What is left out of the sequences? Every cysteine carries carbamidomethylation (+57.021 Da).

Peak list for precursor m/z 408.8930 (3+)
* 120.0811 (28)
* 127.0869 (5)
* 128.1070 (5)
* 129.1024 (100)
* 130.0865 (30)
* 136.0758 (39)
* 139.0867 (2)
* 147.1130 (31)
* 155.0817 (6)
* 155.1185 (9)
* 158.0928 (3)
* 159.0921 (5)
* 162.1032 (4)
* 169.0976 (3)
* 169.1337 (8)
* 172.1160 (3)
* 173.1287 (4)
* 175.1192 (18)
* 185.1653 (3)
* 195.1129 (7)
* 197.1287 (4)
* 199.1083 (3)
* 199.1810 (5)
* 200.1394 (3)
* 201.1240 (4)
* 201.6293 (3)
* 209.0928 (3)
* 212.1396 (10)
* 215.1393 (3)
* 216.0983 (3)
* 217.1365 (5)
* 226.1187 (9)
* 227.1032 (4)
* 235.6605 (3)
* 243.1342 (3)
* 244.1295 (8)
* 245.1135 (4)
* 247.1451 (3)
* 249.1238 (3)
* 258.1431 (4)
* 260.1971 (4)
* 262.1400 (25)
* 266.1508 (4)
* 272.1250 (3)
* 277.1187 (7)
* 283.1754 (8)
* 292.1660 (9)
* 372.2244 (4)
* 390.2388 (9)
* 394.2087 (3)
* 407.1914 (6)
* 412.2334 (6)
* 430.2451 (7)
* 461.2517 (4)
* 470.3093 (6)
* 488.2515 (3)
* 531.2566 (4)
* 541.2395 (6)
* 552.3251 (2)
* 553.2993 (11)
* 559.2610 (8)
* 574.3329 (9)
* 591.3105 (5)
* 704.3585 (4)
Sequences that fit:
1. [+26.0157]-AGKFEIYKDK 85%
PTMs: an acetaldehyde adduct on the N-terminus; Calculated mass: 1223.6550 Da; Share of listed intensity explained: 64%; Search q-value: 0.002; Protein: UPF0339 protein TDE_0826 (TDE_0826, Q73PH3); Location: 2-11; Species: Treponema denticola; Neutral mass: 1223.657 Da
Annotated peaks:
y1: 147.1130
y2: 262.1400
y3: 390.2388
y4: 553.2993
b2: 155.0817
b3: 283.1754
b4: 430.2451
y1-H2O: 129.1024
y1-NH3: 130.0865
y2-H2O: 244.1295
y2-NH3: 245.1135
y3-H2O: 372.2244
b3-NH3: 266.1508
b4-H2O: 412.2334
a2: 127.0869
internal EI-CO: 215.1393
internal EI: 243.1342
internal FE-CO: 249.1238
internal FE: 277.1187
internal YK: 292.1660
internal YKD: 407.1914
imm(F): 120.0811
imm(Y): 136.0758

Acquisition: The biological source of the sample is Treponema denticola ATCC 35405. Sample conditions: strain: ATCC 35405. The digestion used trypsin. The fragmentation method was HCD, and the measurements were made on Q Exactive.